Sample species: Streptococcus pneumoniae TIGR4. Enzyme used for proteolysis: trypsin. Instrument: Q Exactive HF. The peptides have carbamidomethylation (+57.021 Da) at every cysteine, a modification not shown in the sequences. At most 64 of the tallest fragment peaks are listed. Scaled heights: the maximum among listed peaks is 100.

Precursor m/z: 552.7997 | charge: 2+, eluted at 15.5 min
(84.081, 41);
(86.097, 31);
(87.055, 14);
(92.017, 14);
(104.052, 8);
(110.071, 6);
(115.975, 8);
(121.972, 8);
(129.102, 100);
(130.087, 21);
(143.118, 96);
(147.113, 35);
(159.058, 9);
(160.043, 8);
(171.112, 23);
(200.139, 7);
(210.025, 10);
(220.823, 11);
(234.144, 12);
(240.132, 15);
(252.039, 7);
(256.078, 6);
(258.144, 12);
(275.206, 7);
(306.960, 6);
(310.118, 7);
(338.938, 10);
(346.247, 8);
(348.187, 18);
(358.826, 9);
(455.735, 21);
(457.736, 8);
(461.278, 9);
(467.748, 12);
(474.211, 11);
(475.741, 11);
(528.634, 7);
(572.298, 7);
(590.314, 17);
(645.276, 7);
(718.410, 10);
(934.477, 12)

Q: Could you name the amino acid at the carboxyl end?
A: Lysine, K.

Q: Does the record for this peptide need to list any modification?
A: None to report.

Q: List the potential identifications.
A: GLSEKEISNK (confident)

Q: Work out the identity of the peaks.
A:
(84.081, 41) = immonium K-NH3;
(86.097, 31) = immonium L/I;
(87.055, 14) = immonium N;
(92.017, 14) = none;
(104.052, 8) = none;
(110.071, 6) = none;
(115.975, 8) = none;
(121.972, 8) = none;
(129.102, 100) = y1-H2O;
(130.087, 21) = y1-NH3;
(143.118, 96) = a2;
(147.113, 35) = y1;
(159.058, 9) = none;
(160.043, 8) = none;
(171.112, 23) = b2;
(200.139, 7) = none;
(210.025, 10) = none;
(220.823, 11) = none;
(234.144, 12) = none;
(240.132, 15) = b3-H2O;
(252.039, 7) = none;
(256.078, 6) = none;
(258.144, 12) = b3;
(275.206, 7) = none;
(306.960, 6) = none;
(310.118, 7) = none;
(338.938, 10) = none;
(346.247, 8) = none;
(348.187, 18) = y3;
(358.826, 9) = none;
(455.735, 21) = none;
(457.736, 8) = none;
(461.278, 9) = y4;
(467.748, 12) = y8 2+;
(474.211, 11) = none;
(475.741, 11) = none;
(528.634, 7) = none;
(572.298, 7) = y5-H2O;
(590.314, 17) = y5;
(645.276, 7) = none;
(718.410, 10) = y6;
(934.477, 12) = y8

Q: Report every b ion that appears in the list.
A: b2 and b3.

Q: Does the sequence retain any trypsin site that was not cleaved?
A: The count is 1, after K5.